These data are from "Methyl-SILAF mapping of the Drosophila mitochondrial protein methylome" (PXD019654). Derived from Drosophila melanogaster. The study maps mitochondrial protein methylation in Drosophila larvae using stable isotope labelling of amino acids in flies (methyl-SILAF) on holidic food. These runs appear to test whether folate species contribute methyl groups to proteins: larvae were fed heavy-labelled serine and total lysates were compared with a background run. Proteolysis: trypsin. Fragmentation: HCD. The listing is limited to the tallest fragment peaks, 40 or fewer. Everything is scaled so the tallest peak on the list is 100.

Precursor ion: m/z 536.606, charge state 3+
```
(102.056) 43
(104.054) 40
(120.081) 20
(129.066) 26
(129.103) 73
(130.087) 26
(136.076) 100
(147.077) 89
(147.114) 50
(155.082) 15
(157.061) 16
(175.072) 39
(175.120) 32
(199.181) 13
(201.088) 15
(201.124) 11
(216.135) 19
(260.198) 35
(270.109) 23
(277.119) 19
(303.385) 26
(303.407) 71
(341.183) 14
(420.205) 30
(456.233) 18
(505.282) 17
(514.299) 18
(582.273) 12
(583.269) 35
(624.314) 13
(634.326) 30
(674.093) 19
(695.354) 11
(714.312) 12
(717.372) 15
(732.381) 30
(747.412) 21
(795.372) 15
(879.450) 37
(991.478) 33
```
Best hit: SSGGLSKDEIENMIK [0.99]
PTMs: none
Elemental formula: C66H114N18O26S
Matched intensity: 45%
Measured neutral mass: 1606.796 Da
Cleavage: one end was not made by the enzyme
Stretches of unproven order: G3-K7, D8-E9, N12-M13
Peak assignments:
ion	m/z
Imm-E	102.056
Imm-M	104.054
y1-H2O	129.103
y1-NH3	130.087
a2	147.077
y1	147.114
b2-H2O	157.061
b2	175.072
y2	260.198
y4	505.282
y5	634.326
y13²⁺	717.372
y6	747.412
y8	991.478